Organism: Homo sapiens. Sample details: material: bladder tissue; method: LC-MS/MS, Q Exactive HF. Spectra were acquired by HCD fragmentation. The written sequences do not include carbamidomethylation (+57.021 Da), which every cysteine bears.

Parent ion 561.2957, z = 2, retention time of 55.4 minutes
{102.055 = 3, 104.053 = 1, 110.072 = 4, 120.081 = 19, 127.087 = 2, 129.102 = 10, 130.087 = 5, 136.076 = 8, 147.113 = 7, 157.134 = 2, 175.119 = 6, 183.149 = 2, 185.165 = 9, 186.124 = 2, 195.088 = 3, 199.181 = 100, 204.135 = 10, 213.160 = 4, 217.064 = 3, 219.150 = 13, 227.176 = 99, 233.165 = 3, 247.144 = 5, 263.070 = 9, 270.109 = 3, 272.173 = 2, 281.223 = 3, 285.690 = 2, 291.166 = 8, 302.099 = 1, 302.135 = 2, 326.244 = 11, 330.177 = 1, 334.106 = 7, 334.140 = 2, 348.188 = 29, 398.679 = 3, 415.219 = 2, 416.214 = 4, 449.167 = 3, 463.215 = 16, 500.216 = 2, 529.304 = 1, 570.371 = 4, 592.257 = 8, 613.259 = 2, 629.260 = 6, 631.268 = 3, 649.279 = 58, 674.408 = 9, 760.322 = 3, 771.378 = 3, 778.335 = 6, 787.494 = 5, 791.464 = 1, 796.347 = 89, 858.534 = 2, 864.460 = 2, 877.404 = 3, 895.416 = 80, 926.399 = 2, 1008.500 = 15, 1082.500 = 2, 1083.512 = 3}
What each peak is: 147.113 y1 +K, 204.135 y2 +G, 291.166 y3 +S, 348.188 y4 +G, 463.215 y5 +D, 592.257 y6 +E, 649.279 y7 +G, 796.347 y8 +F, 398.679 y8^2+, 895.416 y9 +V, 1008.500 y10 +L, 227.176 b2 +IL, 326.244 b3 +V, 129.102 y1-18, 130.087 y1-17, 186.124 y2-18, 330.177 y4-18, 631.268 y7-18, 778.335 y8-18, 877.404 y9-18, 199.181 a2, 185.165 internal LV-28, 213.160 internal LV, 219.150 internal VF-28, 247.144 internal VF, 302.099 internal GED, 334.140 internal FGE, 449.167 internal FGED, 102.055 imm. E, 120.081 imm. F
Top candidate: ILVFGEDGSGK
Est. probability: 99%
Modifications: none; Elemental formula: C50H80N12O17; Share of listed intensity explained: 84%; Bonds covered: 10 of 10; From protein: Cytoplasmic dynein 1 light intermediate chain 2 (DYNC1LI2, O43237); Protein's organism: Homo sapiens; Measured neutral mass: 1120.577 Da; Residues whose order the peaks leave open: none